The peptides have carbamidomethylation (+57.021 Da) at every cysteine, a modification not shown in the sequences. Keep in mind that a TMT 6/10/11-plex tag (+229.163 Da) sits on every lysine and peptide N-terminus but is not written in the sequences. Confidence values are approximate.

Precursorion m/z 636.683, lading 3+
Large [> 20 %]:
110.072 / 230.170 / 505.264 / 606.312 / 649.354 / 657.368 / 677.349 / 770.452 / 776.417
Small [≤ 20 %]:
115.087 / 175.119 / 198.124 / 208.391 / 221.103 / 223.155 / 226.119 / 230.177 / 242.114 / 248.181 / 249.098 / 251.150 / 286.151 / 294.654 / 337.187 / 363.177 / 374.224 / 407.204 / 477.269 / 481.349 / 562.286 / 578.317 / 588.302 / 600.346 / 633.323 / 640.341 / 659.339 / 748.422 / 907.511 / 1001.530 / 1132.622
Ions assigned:
mz,ion
175.119,y_1 +R
600.346,y_5
657.368,y_6 +G
770.452,y_7 +L
907.511,y_8 +H
1132.622,y_10 +PQ
374.224,b_2 +SG
505.264,b_3 +M
606.312,b_4 +T
677.349,b_5 +A
776.417,b_6 +V
1001.530,b_8 +PQ
286.151,y_2-NH3
640.341,y_6-NH3
588.302,b_4-H2O
659.339,b_5-H2O
477.269,a_3
578.317,a_4
649.354,a_5
748.422,a_6
198.124,internal-PQ-CO
223.155,internal-HL-CO
226.119,internal-PQ
242.114,internal-GPS
251.150,internal-HL
363.177,internal-PQH
110.072,immonium H
230.170,whole tag
What it could be:
* SGMTAVPQHLGPSLQR: almost certain, 99%
Molecular formula: C79[13C]4H139N24[15N]O24S
Monoisotopic mass: 1907.0250 Da
Matched intensity: 89%
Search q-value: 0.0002
Taxon: Homo sapiens
Neutral mass: 1907.027 Da

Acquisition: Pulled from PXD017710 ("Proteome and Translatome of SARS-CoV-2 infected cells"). The specimen is from Homo sapiens. Experimental condition: run type: fraction series; material: cells; fraction: 8. Proteins were digested with trypsin. Instrument used: Q Exactive HF. Fragmentation used: HCD.